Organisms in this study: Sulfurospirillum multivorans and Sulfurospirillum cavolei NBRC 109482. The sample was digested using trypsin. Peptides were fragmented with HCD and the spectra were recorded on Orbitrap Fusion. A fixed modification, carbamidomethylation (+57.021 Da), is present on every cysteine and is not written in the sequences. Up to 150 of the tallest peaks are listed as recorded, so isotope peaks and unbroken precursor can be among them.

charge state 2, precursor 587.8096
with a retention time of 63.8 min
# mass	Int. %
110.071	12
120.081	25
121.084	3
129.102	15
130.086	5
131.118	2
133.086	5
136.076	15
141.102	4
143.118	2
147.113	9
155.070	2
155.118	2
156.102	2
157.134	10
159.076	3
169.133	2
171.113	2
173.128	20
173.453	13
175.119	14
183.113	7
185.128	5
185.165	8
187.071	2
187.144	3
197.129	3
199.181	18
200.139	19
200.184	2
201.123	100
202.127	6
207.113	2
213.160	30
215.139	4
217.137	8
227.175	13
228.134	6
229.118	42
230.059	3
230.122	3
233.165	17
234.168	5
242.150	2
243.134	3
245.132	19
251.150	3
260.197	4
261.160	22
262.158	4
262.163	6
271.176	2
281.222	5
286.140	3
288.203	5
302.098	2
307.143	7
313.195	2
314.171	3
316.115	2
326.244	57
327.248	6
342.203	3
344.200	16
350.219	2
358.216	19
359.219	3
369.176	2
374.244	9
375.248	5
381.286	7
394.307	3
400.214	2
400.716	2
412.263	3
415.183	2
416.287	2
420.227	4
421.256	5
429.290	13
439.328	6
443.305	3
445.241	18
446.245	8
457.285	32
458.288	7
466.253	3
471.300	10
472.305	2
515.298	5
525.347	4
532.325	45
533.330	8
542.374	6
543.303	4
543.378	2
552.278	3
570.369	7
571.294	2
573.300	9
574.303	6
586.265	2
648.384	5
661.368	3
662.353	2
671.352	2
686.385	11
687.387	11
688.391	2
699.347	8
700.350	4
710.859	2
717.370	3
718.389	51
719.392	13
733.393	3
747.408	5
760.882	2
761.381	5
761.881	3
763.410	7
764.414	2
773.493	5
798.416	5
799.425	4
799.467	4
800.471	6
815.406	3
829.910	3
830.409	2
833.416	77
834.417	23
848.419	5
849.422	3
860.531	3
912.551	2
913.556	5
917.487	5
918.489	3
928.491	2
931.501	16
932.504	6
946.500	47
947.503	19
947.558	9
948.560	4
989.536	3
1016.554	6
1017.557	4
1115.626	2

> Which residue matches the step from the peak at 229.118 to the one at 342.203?
gap=113.085; residue=leucine or isoleucine (L/I); residue mass=113.084

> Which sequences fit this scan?
DIIDGEPFIR - 99%

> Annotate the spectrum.
201.123: a2 | 833.416: y7 | 718.389: y6 | 946.500: y8 | 532.325: y4 | 229.118: b2 | 120.081: imm(F) | 834.417: y7 13C | 358.216: int PFI | 947.503: y8 13C | 175.119: y1 | 719.392: y6 13C | 533.330: y4 13C | 202.127: a2 13C | 515.298: y4-NH3 | 288.203: y2 | 661.368: y5 | 342.203: b3 | 286.140: int IDG | 121.084: imm(F) 13C | 359.219: int PFI 13C | 230.122: b2 13C | 815.406: y7-H2O | 302.098: int DGE | 415.183: int IDGE | 928.491: y8-H2O | 271.176: y2-NH3
Apparently also in the isolation window: LILGM(+15.99)ASQPADNLVFR, charge 3, m/z 587.65; its peaks: 227.175: b2 | 421.256: y3 | 648.384: y5 | 763.410: y6 | 931.501: y8